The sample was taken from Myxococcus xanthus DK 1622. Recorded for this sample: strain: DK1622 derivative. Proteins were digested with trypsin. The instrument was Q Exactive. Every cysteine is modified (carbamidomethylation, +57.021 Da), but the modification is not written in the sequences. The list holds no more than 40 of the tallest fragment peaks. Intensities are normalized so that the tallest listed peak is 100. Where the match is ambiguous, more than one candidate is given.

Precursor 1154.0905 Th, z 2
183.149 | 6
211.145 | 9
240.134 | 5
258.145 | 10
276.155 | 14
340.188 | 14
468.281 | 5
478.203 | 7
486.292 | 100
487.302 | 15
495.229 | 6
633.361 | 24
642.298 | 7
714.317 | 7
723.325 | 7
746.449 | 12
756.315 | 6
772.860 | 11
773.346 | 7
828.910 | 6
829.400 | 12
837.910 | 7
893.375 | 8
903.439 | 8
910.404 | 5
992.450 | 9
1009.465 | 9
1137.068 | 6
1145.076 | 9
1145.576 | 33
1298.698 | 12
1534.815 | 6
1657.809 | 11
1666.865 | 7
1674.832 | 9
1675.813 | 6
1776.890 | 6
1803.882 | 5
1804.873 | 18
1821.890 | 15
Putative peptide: QSAAHFMHVHTNTVLFPLEK (prob. 90%)
Modifications: none
Elemental formula: C105H159N29O28S
Theoretical neutral mass: 2306.1630 Da
Explained intensity: 87%
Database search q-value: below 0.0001
Source protein: Non-haem dioxygenase N-terminal domain-containing protein (MXAN_3878, Q1D5L5)
Position in protein: 333-352
Residues the ladder does not order: Q1-H5, H10-V14, P17-L18, E19-K20
Identified fragments:
internal-PL-CO: 183.149
internal-PL: 211.145
y2-H2O: 258.145
y2: 276.155
internal-PLE: 340.188
y4-H2O: 468.281
b5-NH3: 478.203
y4: 486.292
b5: 495.229
y5: 633.361
b6: 642.298
b13-NH3++: 723.325
y6: 746.449
b7-NH3: 756.315
b14-NH3++: 772.860
b7: 773.346
b15-H2O++: 828.910
b15-NH3++: 829.400
b15++: 837.910
b8-NH3: 893.375
b8: 910.404
b9-NH3: 992.450
b9: 1009.465
prec-H2O++: 1145.076
prec-NH3++: 1145.576
y11: 1298.698
y13: 1534.815
b15-NH3: 1657.809
b15: 1674.832
b16-H2O: 1803.882
b16-NH3: 1804.873
b16: 1821.890